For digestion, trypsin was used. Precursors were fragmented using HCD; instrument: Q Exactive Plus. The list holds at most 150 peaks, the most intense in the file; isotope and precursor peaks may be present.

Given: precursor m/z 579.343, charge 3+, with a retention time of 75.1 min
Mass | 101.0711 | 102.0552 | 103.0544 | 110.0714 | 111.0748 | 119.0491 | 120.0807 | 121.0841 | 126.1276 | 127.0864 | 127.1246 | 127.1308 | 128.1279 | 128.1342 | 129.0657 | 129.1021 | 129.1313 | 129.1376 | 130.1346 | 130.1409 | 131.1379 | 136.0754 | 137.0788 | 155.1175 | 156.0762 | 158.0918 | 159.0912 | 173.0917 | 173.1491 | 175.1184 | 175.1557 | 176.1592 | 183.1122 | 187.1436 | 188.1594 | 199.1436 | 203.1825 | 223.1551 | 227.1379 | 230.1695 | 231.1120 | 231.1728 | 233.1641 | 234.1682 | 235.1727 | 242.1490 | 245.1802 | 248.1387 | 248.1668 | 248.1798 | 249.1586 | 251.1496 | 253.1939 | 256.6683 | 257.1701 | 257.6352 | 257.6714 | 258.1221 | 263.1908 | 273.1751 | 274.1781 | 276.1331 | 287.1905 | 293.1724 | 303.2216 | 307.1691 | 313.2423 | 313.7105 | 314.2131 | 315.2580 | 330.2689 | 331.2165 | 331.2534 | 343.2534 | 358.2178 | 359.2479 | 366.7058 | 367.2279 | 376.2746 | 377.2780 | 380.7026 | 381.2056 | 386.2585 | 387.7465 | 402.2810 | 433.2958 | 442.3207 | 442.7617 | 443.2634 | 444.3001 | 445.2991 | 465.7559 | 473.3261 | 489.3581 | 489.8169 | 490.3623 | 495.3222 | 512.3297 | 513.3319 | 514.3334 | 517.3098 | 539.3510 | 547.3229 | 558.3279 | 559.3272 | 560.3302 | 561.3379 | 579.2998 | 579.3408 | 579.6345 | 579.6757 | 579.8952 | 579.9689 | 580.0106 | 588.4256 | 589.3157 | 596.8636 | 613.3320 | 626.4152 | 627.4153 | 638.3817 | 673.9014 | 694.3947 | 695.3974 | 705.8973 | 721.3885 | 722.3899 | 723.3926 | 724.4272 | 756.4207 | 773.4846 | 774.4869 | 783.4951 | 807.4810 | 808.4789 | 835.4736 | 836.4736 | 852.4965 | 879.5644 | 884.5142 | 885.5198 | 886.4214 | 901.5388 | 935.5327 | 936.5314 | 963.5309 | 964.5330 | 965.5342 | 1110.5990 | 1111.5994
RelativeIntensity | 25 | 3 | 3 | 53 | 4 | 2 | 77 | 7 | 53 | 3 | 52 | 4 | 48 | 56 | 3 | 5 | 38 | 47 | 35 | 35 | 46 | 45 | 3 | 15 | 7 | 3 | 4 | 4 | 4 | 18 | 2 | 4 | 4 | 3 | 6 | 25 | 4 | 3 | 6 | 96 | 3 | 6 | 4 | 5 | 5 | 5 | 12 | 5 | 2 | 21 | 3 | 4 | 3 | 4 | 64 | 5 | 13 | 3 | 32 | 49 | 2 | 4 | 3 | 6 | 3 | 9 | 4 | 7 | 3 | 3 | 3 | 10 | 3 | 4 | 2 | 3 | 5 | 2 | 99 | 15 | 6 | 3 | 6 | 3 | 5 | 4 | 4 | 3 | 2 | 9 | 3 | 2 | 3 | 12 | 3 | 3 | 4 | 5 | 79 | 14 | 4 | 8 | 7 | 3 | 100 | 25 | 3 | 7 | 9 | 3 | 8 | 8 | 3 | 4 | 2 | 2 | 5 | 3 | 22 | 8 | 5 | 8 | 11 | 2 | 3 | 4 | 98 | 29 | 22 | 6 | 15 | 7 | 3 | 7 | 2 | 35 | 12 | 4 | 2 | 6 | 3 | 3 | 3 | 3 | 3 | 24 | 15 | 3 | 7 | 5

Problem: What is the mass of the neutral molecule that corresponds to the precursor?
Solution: Applying (m/z − 1.00728) × 3 yields 1735.007 Da.

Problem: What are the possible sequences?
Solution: (+229.16)-TIDYIQFLHK(+229.16)
Certainty: 0.99

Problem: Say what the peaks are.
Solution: [(101.0711, "immonium Q"), (110.0714, "immonium H"), (111.0748, "immonium H 13C"), (120.0807, "immonium F"), (121.0841, "immonium F 13C"), (126.1276, "reporter ion"), (127.1246, "reporter ion"), (127.1308, "reporter ion"), (128.1279, "reporter ion"), (128.1342, "reporter ion"), (129.1313, "reporter ion"), (129.1376, "reporter ion"), (130.1346, "reporter ion"), (130.1409, "reporter ion"), (131.1379, "reporter ion"), (136.0754, "immonium Y"), (137.0788, "immonium Y 13C"), (223.1551, "int LH-CO"), (230.1695, "whole tag"), (231.1728, "whole tag 13C"), (242.1490, "int IQ"), (248.1387, "int QF-CO"), (251.1496, "int LH"), (257.1701, "y2^2"), (257.6714, "y2^2 13C"), (276.1331, "int QF"), (303.2216, "a1"), (313.7105, "y3^2"), (314.2131, "y3^2 13C"), (331.2165, "b1"), (359.2479, "y1-NH3"), (376.2746, "y1"), (377.2780, "y1 13C"), (442.7617, "y5-NH3^2"), (443.2634, "y5-NH3^2 13C"), (444.3001, "b2"), (445.2991, "b2 13C"), (495.3222, "y2-H2O"), (513.3319, "y2"), (514.3334, "y2 13C"), (559.3272, "b3"), (560.3302, "b3 13C"), (561.3379, "b3 13C2"), (579.3408, "p^3"), (579.6757, "p^3 13C"), (580.0106, "p^3 13C2"), (626.4152, "y3"), (627.4153, "y3 13C"), (694.3947, "y9-H2O^2"), (722.3899, "b4"), (723.3926, "b4 13C"), (773.4846, "y4"), (774.4869, "y4 13C"), (807.4810, "a5"), (808.4789, "a5 13C"), (835.4736, "b5"), (836.4736, "b5 13C"), (884.5142, "y5-NH3"), (885.5198, "y5-NH3 13C"), (901.5388, "y5"), (935.5327, "a6"), (936.5314, "a6 13C"), (963.5309, "b6"), (964.5330, "b6 13C"), (965.5342, "b6 13C2"), (1110.5990, "b7"), (1111.5994, "b7 13C")]